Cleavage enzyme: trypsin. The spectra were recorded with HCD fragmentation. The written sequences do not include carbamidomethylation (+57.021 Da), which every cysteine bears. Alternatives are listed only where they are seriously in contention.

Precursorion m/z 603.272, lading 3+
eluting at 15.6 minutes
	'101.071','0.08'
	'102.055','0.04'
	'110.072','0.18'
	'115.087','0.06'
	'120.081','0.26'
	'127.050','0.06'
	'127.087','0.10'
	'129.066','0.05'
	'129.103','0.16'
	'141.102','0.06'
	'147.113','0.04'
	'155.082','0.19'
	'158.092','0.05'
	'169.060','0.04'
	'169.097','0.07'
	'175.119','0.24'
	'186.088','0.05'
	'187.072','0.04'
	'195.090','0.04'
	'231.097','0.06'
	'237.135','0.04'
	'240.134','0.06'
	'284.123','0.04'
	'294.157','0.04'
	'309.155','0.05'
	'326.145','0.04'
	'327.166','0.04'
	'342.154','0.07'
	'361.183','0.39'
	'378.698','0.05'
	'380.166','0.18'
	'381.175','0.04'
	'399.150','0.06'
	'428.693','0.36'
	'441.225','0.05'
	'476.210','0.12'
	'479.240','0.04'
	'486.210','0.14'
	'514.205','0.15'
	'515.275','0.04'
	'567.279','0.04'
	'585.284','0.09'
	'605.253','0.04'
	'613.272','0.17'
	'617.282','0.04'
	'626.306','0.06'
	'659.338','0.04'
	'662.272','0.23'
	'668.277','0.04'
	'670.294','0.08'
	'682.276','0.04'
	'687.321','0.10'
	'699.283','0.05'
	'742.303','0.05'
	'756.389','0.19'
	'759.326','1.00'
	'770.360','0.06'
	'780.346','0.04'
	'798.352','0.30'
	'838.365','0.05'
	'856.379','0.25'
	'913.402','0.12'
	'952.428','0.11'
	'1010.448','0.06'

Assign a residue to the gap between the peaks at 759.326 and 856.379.
Observed difference: 97.053. Matching residue: proline (P). Residue mass: 97.053.

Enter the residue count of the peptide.
It has 18 residues.

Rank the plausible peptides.
GDFGHVGQPGPPGEDGER
How sure: very high

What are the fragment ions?
y7	759.326
y3	361.183
y8^2	428.693
b8	798.352
imm(F)	120.081
y8	856.379
y1	175.119
y6	662.272
internal-PG	155.082
y7^2	380.166
imm(H)	110.072
b6	613.272
b5	514.205
a5	486.210
y4	476.210
y9	913.402
b10	952.428
internal-PG-28	127.087
imm(Q)	101.071
b7	670.294
internal-FGH	342.154
a8	770.360
y10	1010.448
internal-PGED	399.150
y7-17	742.303
y1-17	158.092
internal-FGHV	441.225
y8-18	838.365
internal-GQ	186.088
internal-GPPG	309.155
internal-PGE	284.123
imm(E)	102.055
b8-18	780.346
internal-PPGE	381.175
y5	605.253
internal-HV	237.135
internal-GE	187.072
internal-GHV	294.157
internal-GE-18	169.060

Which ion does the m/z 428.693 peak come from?
The annotation at m/z 428.693 is y8^2, which stands for the last 8 residues (PPGEDGER), charge 2+.

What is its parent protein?
Collagen alpha-3(V) chain (COL5A3, P25940), residues 566 to 583.